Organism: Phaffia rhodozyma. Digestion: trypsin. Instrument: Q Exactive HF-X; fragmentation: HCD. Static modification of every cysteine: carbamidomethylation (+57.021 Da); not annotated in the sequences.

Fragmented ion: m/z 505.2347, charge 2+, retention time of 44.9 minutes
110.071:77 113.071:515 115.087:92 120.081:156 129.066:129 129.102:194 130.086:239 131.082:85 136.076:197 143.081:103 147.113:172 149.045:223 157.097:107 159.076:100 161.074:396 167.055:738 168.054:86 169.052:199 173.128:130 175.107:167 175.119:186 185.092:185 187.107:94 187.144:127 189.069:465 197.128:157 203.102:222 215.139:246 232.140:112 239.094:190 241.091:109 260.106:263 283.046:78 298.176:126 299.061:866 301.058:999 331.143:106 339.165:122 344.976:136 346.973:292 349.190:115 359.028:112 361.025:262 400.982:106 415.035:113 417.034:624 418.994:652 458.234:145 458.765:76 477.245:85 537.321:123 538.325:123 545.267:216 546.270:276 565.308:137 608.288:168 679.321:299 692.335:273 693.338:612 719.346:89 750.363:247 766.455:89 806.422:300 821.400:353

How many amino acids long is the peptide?
10 residues in total.

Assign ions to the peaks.
y1 +K 147.113, y3 +AM 349.190, y4 +Q 477.245, y5 +M 608.288, y6 +A 679.321, y7 +A 750.363, y8 +A 821.400, b2 +GM 189.069, b3 +A 260.106, b4 +A 331.143, y1-H2O 129.102, y1-NH3 130.086, a2 161.074

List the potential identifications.
GMAAAMQAMK
Confidence: secure, 99%
Not ruled out: none